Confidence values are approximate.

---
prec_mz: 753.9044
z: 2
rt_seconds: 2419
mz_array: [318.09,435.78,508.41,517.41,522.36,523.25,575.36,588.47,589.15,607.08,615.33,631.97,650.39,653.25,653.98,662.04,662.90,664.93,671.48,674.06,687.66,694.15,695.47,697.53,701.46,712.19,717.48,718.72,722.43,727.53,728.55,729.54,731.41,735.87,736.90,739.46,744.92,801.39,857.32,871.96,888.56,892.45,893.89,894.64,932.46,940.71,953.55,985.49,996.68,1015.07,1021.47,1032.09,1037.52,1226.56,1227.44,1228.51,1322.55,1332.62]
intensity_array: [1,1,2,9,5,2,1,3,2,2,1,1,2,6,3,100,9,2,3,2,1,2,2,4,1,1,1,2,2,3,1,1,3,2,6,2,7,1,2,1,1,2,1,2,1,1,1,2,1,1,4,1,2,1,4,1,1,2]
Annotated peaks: 522.36 y4+ | 650.39 y5+ +Q | 1021.47 y9+ | 662.04 y12++ +PGF | 697.53 y13++ +A | 857.32 b9+ | 985.49 b10+ +Q | 744.92 prec-H2O++ | 523.25 y4+ isotope
Possible identities:
1. IAPGFEGGQQPLHR (0.99)
Mods: none
Molecular formula: C67H103N21O19
Mass error: +13.5 ppm
Explained intensity: 55%
Observed mass: 1505.794 Da

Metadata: Experimental condition: organism: Azotobacter chroococcum; strain: NCIMB 8003; material: cells. Proteins were cut into peptides with trypsin. Which instrument and fragmentation? Orbitrap Fusion and CID. Expect fragment mass errors of up to 0.5 m/z.